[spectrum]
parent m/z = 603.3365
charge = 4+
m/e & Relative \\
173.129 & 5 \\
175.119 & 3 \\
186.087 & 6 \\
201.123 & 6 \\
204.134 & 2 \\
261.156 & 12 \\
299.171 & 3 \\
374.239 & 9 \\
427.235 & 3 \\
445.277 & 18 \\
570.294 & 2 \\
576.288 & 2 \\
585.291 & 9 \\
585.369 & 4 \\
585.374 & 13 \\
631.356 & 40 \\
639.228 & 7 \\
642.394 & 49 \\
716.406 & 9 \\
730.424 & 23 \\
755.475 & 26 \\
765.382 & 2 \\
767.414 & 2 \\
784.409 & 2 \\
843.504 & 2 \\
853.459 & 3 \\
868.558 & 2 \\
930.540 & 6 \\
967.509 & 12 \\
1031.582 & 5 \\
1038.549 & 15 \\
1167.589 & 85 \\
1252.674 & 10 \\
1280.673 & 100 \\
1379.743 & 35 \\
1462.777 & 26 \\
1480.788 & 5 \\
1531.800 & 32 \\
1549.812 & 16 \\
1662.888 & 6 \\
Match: RGEFLLHNAELVTSLVWALGGK (very strong)
Calculated monoisotopic mass: 2409.3169 Da
Precursor mass error: +0.0 ppm
Share of listed intensity explained: 75%
Cleavages seen: 15 of 21
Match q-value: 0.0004
Taxon: Nematostella vectensis
Precursor neutral mass: 2409.317 Da
Order not shown by the fragments: R1-L6, G21-K22
Ion assignments: 1280.673 b11 | 1167.589 b10 | 631.356 y6 | 1379.743 b12 | 1462.777 b13-H2O | 730.424 y7 | 445.277 y5 | 1549.812 b14-H2O | 1038.549 b9 | 967.509 b8 | 261.156 y3 | 1252.674 a11 | 374.239 y4 | 716.406 b6 | 1662.888 b15-H2O | 930.540 y9 | 201.123 int VT | 186.087 int NA | 1031.582 y10 | 1480.788 b13 | 173.129 int VT-CO | 427.235 b7++ | 299.171 int ALGG | 853.459 b7 | 843.504 y8 | 204.134 y2 | 784.409 b14++

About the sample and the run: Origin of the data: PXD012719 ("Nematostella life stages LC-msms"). The sample is from Nematostella vectensis. Peptides were generated by digestion with trypsin. Spectra from Q Exactive. Fragment peaks have been charge-reduced to 1+ wherever their charge could be determined.